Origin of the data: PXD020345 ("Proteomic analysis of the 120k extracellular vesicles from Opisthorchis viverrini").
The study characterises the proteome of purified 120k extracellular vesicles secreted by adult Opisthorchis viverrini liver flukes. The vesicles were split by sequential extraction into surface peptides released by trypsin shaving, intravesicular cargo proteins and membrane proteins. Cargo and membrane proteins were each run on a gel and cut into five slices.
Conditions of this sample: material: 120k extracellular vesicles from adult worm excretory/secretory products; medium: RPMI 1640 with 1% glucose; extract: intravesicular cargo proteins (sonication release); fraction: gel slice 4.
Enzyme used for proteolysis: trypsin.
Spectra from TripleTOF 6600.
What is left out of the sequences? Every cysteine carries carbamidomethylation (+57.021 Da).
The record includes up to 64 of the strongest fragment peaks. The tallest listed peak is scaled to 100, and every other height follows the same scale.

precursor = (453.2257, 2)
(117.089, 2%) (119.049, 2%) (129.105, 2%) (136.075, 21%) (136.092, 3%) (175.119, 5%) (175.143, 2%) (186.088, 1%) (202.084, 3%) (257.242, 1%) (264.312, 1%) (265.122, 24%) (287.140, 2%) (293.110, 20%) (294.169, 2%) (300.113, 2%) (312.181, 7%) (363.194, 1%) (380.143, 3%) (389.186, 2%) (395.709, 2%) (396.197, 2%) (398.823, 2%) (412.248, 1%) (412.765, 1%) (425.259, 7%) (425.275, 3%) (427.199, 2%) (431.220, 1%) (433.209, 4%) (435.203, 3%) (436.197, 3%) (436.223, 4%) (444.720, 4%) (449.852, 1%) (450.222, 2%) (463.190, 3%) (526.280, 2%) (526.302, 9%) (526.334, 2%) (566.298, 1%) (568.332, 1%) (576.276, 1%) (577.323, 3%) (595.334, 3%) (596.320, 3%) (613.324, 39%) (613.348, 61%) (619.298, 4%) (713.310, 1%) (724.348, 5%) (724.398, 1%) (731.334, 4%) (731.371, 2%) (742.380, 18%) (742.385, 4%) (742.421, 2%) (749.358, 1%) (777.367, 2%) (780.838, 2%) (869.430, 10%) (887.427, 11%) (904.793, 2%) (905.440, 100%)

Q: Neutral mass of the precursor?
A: 904.437 Da, which is the difference m/z − 1.00728 multiplied by 2.

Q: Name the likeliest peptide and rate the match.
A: YESTIHR
Est. probability: 99%

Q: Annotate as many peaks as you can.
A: 136.075 [immonium Y]; 175.119 [y1+]; 265.122 [a2+]; 293.110 [b2+]; 294.169 [y2-H2O+]; 312.181 [y2+]; 380.143 [b3+]; 425.259 [y3+]; 444.720 [precursor-NH3++]; 463.190 [b4-H2O+]; 526.302 [y4+]; 576.276 [b5-H2O+]; 595.334 [y5-H2O+]; 596.320 [y5-NH3+]; 613.348 [y5+]; 713.310 [b6-H2O+]; 731.334 [b6+]; 742.385 [y6+]; 905.440 [precursor+]

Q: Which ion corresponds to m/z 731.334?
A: Identity of m/z 731.334: b6+ - the first 6 residues (YESTIH), charge 1+.

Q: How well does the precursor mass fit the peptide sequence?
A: m/z calculated: 453.2274. Resulting error: -3.8 ppm.

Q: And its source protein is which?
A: Aquaporin 1 (A0A060CZ47), residues 19 to 25 (shared; other genes: 3).